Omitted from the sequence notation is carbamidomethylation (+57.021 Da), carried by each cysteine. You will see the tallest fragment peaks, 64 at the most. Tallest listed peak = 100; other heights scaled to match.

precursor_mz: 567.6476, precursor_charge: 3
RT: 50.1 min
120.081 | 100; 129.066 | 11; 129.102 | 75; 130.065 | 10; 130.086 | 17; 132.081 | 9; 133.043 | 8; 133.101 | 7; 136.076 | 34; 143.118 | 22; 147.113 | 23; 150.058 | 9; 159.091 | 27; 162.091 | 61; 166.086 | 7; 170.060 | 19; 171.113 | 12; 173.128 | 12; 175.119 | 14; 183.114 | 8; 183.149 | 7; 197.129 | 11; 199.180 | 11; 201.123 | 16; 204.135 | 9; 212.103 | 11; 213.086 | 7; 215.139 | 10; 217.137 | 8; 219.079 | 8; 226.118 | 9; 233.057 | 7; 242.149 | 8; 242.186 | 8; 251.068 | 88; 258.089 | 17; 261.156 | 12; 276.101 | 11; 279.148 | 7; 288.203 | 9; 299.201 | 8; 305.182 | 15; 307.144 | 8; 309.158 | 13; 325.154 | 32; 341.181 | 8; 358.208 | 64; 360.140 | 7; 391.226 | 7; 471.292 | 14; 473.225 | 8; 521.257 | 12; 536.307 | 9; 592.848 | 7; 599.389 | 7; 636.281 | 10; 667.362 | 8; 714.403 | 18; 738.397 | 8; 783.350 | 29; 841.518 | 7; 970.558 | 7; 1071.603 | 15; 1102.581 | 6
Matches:
* AGLGSMLTEELKIPNK | 0.99
Molecular formula: C74H129N19O24S
Bond coverage: 11 of 15
Measured neutral mass: 1699.921 Da
Stretches of unproven order: A1-G2, G4-M6, E10-L11
Annotated peaks: 129.066 b2, 129.102 y1-H2O, 130.086 y1-NH3, 147.113 y1, 242.149 b3, 261.156 y2, 341.181 y3-NH3, 358.208 y3, 471.292 y4, 536.307 y9++, 592.848 y10++, 599.389 y5, 841.518 y7, 970.558 y8, 1071.603 y9

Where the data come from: The sample: organism: Heteractis magnifica; material: tentacle tissue. The proteins had been digested by trypsin. Fragmentation by HCD; spectra measured on Q Exactive.